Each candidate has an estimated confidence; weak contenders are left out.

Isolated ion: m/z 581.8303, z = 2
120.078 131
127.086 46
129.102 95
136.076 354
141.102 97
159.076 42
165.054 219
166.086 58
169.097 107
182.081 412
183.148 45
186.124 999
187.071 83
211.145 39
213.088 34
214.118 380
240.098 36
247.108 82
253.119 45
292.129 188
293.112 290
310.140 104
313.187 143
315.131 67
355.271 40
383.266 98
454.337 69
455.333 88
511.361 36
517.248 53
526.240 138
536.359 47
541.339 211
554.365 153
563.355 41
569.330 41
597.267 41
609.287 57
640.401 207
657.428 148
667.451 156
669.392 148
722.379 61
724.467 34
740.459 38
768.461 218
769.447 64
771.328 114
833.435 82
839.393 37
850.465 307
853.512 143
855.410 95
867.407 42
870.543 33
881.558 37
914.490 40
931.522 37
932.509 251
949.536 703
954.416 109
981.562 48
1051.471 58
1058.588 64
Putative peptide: NVVKLLGEQY 0.99
PTMs: none | Calculated monoisotopic mass: 1161.6394 Da | Mass error: +5.7 ppm | Share of listed intensity explained: 61% | Bond coverage: 7 of 9 | Protein: Zinc finger protein ubi-d4 (DPF2, Q92785) | Protein's organism: Homo sapiens | Measured neutral mass: 1161.646 Da | Residues whose order the peaks leave open: N1-V2, K4-L5
Identified fragments: 136.076 Imm-Y, 159.076 int(GE-CO), 182.081 y1, 186.124 a2, 187.071 int(GE), 214.118 b2, 292.129 y2-H2O, 293.112 y2-NH3, 310.140 y2, 313.187 b3, 315.131 int(GEQ), 355.271 int(KLL), 454.337 int(VKLL), 536.359 b5-H2O, 554.365 b5, 609.287 y5, 667.451 b6, 724.467 b7, 833.435 y7-NH3, 850.465 y7, 853.512 b8, 931.522 y8-H2O, 932.509 y8-NH3, 949.536 y8

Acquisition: Sample source (organism): Homo sapiens. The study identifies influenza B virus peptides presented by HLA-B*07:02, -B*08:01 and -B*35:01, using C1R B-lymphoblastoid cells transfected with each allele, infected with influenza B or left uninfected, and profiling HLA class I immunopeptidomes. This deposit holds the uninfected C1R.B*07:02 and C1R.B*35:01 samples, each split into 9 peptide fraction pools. Recorded for this sample: strain: C1R.B*35:01; material: B-lymphoblastoid cells; genotype: transfected with HLA-B*35:01; treatment: uninfected; extract: HLA class I peptides immunopurified with W6/32 antibody; fraction: pool 1. The samples were not digested with a protease. Note that the instrument was Q Exactive.